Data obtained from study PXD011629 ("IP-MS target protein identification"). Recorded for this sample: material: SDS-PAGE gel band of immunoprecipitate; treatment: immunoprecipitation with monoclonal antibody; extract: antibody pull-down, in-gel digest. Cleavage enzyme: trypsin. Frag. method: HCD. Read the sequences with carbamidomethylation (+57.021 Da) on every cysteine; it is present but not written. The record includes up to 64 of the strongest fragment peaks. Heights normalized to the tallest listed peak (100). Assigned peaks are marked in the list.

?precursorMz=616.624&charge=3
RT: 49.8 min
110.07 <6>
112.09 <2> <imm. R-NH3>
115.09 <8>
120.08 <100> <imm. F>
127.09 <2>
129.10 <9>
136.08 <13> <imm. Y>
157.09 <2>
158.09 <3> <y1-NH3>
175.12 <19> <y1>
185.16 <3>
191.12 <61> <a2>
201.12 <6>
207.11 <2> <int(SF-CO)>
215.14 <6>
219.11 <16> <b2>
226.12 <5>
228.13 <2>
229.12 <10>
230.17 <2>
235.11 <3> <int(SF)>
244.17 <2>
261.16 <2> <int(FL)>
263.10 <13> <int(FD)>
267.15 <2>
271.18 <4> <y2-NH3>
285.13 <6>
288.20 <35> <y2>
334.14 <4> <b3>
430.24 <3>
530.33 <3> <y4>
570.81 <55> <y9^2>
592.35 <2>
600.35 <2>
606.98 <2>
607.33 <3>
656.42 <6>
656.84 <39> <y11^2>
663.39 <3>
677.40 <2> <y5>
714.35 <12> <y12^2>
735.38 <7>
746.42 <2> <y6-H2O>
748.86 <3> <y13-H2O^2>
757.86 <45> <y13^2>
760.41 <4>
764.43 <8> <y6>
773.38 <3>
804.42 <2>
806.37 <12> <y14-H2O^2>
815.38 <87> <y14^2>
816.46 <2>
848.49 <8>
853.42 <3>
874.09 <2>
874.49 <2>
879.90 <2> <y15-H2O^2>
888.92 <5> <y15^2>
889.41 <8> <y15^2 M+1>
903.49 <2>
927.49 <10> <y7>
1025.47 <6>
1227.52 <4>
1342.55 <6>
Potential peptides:
#1 AFDSDGDGRYSFLELR (prob. 0.99)
Modified residues: none
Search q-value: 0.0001
Taxon: Homo sapiens
Observed mass: 1846.850 Da